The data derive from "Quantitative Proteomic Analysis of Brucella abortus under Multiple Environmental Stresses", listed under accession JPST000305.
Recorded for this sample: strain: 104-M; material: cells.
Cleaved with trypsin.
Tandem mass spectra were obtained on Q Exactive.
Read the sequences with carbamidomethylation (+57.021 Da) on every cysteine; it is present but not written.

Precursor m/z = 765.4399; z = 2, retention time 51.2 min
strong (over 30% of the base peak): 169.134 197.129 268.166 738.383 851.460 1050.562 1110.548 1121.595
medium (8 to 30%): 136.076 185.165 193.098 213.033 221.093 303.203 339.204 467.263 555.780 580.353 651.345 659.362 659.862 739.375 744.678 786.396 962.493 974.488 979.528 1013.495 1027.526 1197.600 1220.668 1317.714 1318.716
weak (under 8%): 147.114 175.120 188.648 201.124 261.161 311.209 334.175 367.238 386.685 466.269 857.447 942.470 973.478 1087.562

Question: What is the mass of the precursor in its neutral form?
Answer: 1528.865 Da, where the mass equals 2 times (m/z − 1.00728).

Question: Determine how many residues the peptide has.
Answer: Residues: 15.

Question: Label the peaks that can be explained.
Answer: y1 at 147.114, y3 at 303.203, y4 at 466.269, y6 at 651.345, y7 at 738.383, y8 at 851.460, y9 at 979.528, y10 at 1050.562, y11 at 1121.595, y12 at 1220.668, y13 at 1317.714, y13^2 at 659.362, y9-17 at 962.493, a2 at 185.165, int. PV-28 at 169.134, int. YG-28 at 193.098, int. PV at 197.129, int. LS at 201.124, int. YG at 221.093, int. PVA at 268.166, int. PVAA at 339.204, int. PVAAQ at 467.263, immonium Y at 136.076, y13^2+i at 659.862, y13+i at 1318.716

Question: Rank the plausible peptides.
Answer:
1) VLPVAAQLSGQYGVK (0.99)

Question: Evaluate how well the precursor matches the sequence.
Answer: A theoretical m/z of 765.4379 puts the error at +2.6 ppm.

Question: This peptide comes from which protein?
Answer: Malate dehydrogenase (mdh, Q57AX1), residues 253 to 267.